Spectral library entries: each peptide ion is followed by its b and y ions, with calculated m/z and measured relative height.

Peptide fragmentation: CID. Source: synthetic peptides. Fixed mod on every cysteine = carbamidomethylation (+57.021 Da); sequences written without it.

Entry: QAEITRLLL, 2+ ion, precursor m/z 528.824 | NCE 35
200.103   5 (b2)
245.186   11 (y2)
329.146   9 (b3)
350.193   1 (b6^2+)
358.270   5 (y3)
406.735   17 (b7^2+)
429.276   4 (y7^2+)
442.230   7 (b4)
463.277   100 (b8^2+)
464.795   5 (y8^2+)
514.371   14 (y4)
543.277   1 (b5)
615.419   29 (y5)
699.378   4 (b6)
728.503   14 (y6)
812.462   19 (b7)
857.545   13 (y7)
925.547   7 (b8)
928.583   2 (y8)

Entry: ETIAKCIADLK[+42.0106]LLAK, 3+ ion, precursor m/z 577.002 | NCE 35
218.150   79 (y2)
231.098   3 (b2)
307.715   9 (y5^2+)
331.234   23 (y3)
344.182   2 (b3)
364.257   16 (y6^2+)
408.718   3 (b7^2+)
415.219   3 (b4)
421.771   34 (y7^2+)
444.318   47 (y4)
457.289   19 (y8^2+)
501.750   9 (b9^2+)
513.832   2 (y9^2+)
558.292   23 (b10^2+)
593.847   5 (y10^2+)
614.424   69 (y5)
643.345   13 (b11^2+)
657.894   17 (y11^2+)
693.413   23 (y12^2+)
699.887   33 (b12^2+)
703.344   2 (b6)
727.508   25 (y6)
749.955   35 (y13^2+)
756.429   84 (b13^2+)
791.947   50 (b14^2+)
800.479   2 (y14^2+)
816.428   3 (b7)
842.535   100 (y7)
887.466   5 (b8)
913.572   24 (y8)
1002.492   3 (b9)
1115.577   4 (b10)

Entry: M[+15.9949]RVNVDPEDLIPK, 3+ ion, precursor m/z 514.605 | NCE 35
244.166   7 (y2)
259.131   1 (b4^2+)
304.144   2 (b2)
308.665   5 (b5^2+)
357.250   7 (y3)
366.179   100 (b6^2+)
403.212   2 (b3)
406.232   91 (y7^2+)
414.705   3 (b7^2+)
463.745   13 (y8^2+)
470.334   3 (y4)
479.227   3 (b8^2+)
536.740   2 (b9^2+)
585.361   3 (y5)
593.282   6 (b10^2+)
616.324   10 (b5)
649.824   17 (b11^2+)
714.403   4 (y6)
731.350   36 (b6)
811.456   58 (y7)
926.483   3 (y8)

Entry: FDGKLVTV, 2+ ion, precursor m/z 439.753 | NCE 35
219.134   38 (y2)
263.103   51 (b2)
318.202   2 (y3)
320.124   2 (b3)
381.213   23 (b7^2+)
431.286   20 (y4)
448.219   3 (b4)
559.381   2 (y5)
561.303   4 (b5)
616.403   100 (y6)
660.372   49 (b6)
731.430   20 (y7)
761.419   47 (b7)

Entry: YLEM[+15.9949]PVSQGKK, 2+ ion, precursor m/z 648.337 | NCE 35
275.208   4 (y2)
277.155   23 (b2)
332.229   4 (y3)
372.224   5 (y7^2+)
406.197   16 (b3)
445.742   9 (y8^2+)
460.288   5 (y4)
510.263   39 (y9^2+)
547.320   30 (y5)
553.233   28 (b4)
566.805   21 (y10^2+)
575.284   9 (b10^2+)
743.441   100 (y7)
749.354   9 (b6)
836.386   4 (b7)
890.476   39 (y8)
964.444   7 (b8)
1019.519   32 (y9)
1021.466   4 (b9)
1132.603   4 (y10)
1149.561   9 (b10)

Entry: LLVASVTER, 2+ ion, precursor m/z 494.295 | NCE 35
227.175   51 (b2)
326.244   24 (b3)
381.211   19 (y7^2+)
397.281   19 (b4)
405.209   22 (y3)
437.753   2 (y8^2+)
484.313   13 (b5)
504.278   15 (y4)
583.381   8 (b6)
591.310   45 (y5)
662.347   61 (y6)
761.415   100 (y7)
874.499   3 (y8)

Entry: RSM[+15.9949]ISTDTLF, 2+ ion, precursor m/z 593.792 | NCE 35
279.170   6 (y2)
380.218   1 (y3)
391.176   4 (b3)
404.187   1 (b7^2+)
454.711   29 (b8^2+)
495.245   2 (y4)
504.260   9 (b4)
511.253   100 (b9^2+)
683.325   5 (y6)
692.340   4 (b6)
796.409   2 (y7)
807.367   11 (b7)
908.414   38 (b8)
1021.498   44 (b9)

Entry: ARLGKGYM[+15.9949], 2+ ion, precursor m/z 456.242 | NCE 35
166.053   58 (y1)
228.146   25 (b2)
329.117   25 (y2)
373.719   67 (b7^2+)
386.138   25 (y3)
398.251   8 (b4)
420.723   17 (y7^2+)
526.346   92 (b5)
571.254   17 (y5)
583.367   33 (b6)
684.339   33 (y6)
746.431   100 (b7)

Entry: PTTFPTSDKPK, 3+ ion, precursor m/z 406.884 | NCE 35
186.634   10 (y3^2+)
199.108   15 (b2)
244.166   10 (y2)
287.663   25 (y5^2+)
300.155   85 (b3)
372.261   10 (y3)
386.714   45 (y7^2+)
447.224   50 (b4)
460.248   10 (y8^2+)
487.287   25 (y4)
488.243   5 (b9^2+)
510.772   30 (y9^2+)
536.769   20 (b10^2+)
544.277   5 (b5)
561.295   35 (y10^2+)
574.320   100 (y5)
675.367   15 (y6)
772.420   10 (y7)